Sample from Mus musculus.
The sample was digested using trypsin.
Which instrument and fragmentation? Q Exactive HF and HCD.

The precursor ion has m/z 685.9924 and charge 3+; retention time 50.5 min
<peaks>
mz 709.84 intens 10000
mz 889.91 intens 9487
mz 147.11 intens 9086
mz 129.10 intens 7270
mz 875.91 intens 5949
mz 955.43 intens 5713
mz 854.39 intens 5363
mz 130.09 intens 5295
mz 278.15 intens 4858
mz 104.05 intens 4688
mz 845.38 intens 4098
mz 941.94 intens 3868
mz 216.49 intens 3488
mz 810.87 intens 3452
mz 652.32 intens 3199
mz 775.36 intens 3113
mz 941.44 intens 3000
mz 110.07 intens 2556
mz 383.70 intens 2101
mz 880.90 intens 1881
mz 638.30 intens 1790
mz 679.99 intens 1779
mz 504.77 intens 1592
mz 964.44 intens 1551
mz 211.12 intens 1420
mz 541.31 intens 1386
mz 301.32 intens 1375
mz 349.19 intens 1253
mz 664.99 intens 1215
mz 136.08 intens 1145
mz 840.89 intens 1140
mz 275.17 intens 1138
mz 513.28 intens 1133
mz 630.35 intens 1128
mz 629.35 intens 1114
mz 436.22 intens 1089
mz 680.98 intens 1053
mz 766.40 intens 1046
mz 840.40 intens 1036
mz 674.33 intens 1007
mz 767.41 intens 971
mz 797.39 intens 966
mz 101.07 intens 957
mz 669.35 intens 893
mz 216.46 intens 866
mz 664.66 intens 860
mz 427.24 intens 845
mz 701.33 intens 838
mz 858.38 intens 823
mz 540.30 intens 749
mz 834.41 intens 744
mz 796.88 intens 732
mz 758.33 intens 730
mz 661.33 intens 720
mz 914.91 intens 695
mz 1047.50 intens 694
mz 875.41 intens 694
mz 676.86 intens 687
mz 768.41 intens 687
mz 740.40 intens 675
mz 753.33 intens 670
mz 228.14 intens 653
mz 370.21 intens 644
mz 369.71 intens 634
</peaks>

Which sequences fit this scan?
ARLAEQAERYDDMASAMK
Estimated confidence: 99%

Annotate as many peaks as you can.
immonium Q = 101.07; immonium M = 104.05; y1-H2O = 129.10; y1-NH3 = 130.09; immonium Y = 136.08; y1 = 147.11; b2-NH3 = 211.12; b2 = 228.14; y2 = 278.15; y3 = 349.19; y4 = 436.22; b9^2 = 513.28; b5 = 541.31; y6 = 638.30; b11^2 = 652.32; parent-H2O^3 = 679.99; b12-NH3^2 = 701.33; b12^2 = 709.84; b7 = 740.40; y7 = 753.33; y13^2 = 758.33; b13^2 = 775.36; b14^2 = 810.87; b15-H2O^2 = 845.38; b15^2 = 854.39; y15^2 = 858.38; b16-H2O^2 = 880.90; b16^2 = 889.91; y16^2 = 914.91; b17^2 = 955.43

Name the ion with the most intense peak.
The ion b12^2 gives the peak at m/z 709.84; it corresponds to the first 12 residues (ARLAEQAERYDD), charge 2+.

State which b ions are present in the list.
b2, b5, b7, b9, b11, b12, b13, b14, b15, b16 and b17.